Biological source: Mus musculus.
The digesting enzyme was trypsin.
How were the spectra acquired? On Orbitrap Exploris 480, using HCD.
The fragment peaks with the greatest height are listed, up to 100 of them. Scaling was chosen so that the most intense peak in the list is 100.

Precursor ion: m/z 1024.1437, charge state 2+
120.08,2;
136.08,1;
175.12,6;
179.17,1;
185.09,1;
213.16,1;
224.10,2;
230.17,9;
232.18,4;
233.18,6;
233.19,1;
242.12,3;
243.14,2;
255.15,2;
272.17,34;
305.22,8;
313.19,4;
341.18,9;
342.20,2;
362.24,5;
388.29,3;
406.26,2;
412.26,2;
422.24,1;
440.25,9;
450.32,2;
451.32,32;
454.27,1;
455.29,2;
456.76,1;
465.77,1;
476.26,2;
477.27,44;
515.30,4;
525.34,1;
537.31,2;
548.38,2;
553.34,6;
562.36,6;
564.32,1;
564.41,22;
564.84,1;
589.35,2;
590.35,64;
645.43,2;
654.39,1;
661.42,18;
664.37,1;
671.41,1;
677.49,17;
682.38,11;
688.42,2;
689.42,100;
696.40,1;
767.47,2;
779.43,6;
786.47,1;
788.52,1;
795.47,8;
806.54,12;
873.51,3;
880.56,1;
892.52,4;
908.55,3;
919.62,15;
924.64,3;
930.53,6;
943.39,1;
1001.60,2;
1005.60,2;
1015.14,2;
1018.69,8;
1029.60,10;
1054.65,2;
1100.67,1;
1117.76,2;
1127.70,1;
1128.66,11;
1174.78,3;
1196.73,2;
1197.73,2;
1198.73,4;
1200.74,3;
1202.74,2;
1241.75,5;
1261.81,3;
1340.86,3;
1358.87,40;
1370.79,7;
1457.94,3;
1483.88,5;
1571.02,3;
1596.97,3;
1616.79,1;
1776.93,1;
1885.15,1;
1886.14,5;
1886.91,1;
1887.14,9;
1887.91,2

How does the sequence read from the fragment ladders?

The neutral mass of the precursor (m/z 1024.1437, 2+) is 2046.273 Da.

y ladder, starting at 19.018 for water plus a proton, read from the C-terminus:
y1 451.32: +432.30 = K(+304.21)
y2 564.41: +113.09 = L/I
y3 677.49: +113.08 = L/I
y4 806.54: +129.05 = E
y5 919.62: +113.08 = L/I
y6 1018.69: +99.07 = V
y7 1117.76: +99.07 = V
y8 1174.78: +57.02 = G
y9 1261.81: +87.03 = S
y10 1358.87: +97.06 = P
y11 1457.94: +99.07 = V
y12 1571.02: +113.08 = L/I
From the last y ion up to MH+: 476.26 = a mass that would fit D + G, after taking off the terminal +304.21

Reading the b ions from the N-terminus, with a proton (1.007) as the start:
b1 362.24: +361.23 = G with the terminal +304.21
b2 477.27: +115.03 = D
b3 590.35: +113.08 = L/I
b4 689.42: +99.07 = V
b5 786.47: +97.05 = P
b6 873.51: +87.04 = S
b7 930.53: +57.02 = G
b8 1029.60: +99.07 = V
b9 1128.66: +99.06 = V
b10 1241.75: +113.09 = L/I
b11 1370.79: +129.04 = E
b12 1483.88: +113.09 = L/I
b13 1596.97: +113.09 = L/I
Difference between MH+ less water and the last b ion: 432.30 = K(+304.21)

Answer: the peptide is (+304.21)-GDLVPSGVVLELLK(+304.21), with calculated mass 2046.259 Da. The steps do not tell L from I, so the letters chosen there are not shown by the ladders.

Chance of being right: 99%
Marked peaks:
451.32	y1
564.41	y2
677.49	y3
806.54	y4
919.62	y5
1018.69	y6
1117.76	y7
1174.78	y8
1261.81	y9
1358.87	y10
1457.94	y11
1571.02	y12
362.24	b1
477.27	b2
590.35	b3
689.42	b4
786.47	b5
873.51	b6
930.53	b7
1029.60	b8
1128.66	b9
1241.75	b10
1370.79	b11
1483.88	b12
1596.97	b13
788.52	y4-H2O
1340.86	y10-H2O
671.41	b4-H2O
562.36	a3
661.42	a4
1001.60	a8
1100.67	a9
1015.14	precursor-H2O++
185.09	internal PS
213.16	internal LV
224.10	internal PSG-H2O
242.12	internal PSG
243.14	internal LE
341.18	internal VPSG
342.20	internal VLE
440.25	internal PSGVV
455.29	internal VLEL
553.34	internal PSGVVL
305.22	tag ion